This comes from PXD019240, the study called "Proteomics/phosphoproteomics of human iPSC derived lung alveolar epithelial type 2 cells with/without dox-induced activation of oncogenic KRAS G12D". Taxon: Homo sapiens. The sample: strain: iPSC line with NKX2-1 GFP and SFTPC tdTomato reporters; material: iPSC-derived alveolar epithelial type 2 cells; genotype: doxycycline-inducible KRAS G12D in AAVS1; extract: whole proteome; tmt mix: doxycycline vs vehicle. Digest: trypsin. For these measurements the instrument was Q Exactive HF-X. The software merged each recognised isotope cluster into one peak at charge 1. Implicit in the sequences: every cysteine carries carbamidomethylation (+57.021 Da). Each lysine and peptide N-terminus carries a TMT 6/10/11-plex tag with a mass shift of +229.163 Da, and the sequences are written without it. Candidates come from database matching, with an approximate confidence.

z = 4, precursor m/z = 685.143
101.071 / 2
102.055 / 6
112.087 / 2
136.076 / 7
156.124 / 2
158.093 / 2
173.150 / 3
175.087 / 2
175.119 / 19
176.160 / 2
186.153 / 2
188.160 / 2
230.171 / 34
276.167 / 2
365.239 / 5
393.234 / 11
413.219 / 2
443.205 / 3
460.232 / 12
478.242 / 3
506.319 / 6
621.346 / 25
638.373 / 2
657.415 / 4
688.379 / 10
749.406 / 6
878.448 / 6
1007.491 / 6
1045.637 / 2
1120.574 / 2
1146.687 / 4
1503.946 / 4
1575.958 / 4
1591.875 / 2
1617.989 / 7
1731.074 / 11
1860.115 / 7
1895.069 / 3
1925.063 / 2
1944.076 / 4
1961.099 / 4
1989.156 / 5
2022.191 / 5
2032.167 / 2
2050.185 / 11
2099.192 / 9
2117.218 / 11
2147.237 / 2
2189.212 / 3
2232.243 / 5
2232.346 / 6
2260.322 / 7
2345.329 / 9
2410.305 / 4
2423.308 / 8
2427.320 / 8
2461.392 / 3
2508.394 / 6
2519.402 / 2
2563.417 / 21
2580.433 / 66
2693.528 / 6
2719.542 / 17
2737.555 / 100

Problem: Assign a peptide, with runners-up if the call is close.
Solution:
1. YIDQEELNKTKPIW(+15.99)TR 90%

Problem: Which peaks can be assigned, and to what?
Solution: 101.071 (immonium Q) | 102.055 (immonium E) | 112.087 (immonium R-NH3) | 136.076 (immonium Y) | 158.093 (y(1)-NH3) | 175.119 (y(1)) | 230.171 (cleaved tag) | 276.167 (y(2)) | 365.239 (a(1)) | 393.234 (b(1)) | 413.219 (PIW(+15.99) internal) | 460.232 (y(3)-H2O) | 478.242 (y(3)) | 506.319 (b(2)) | 621.346 (b(3)) | 688.379 (y(5)) | 749.406 (b(4)) | 878.448 (b(5)) | 1007.491 (b(6)) | 1045.637 (y(6)) | 1120.574 (b(7)) | 1146.687 (y(7)) | 1503.946 (y(8)) | 1591.875 (b(9)) | 1617.989 (y(9)) | 1731.074 (y(10)) | 1860.115 (y(11)) | 1989.156 (y(12)) | 2022.191 (a(11)) | 2032.167 (b(11)-H2O) | 2050.185 (b(11)) | 2099.192 (y(13)-H2O) | 2117.218 (y(13)) | 2147.237 (b(12)) | 2232.243 (y(14)) | 2260.322 (b(13)) | 2345.329 (y(15)) | 2737.555 (p)

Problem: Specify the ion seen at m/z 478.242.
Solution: The ion y(3) gives the peak at m/z 478.242; it corresponds to the last 3 residues (WTR), charge 1+.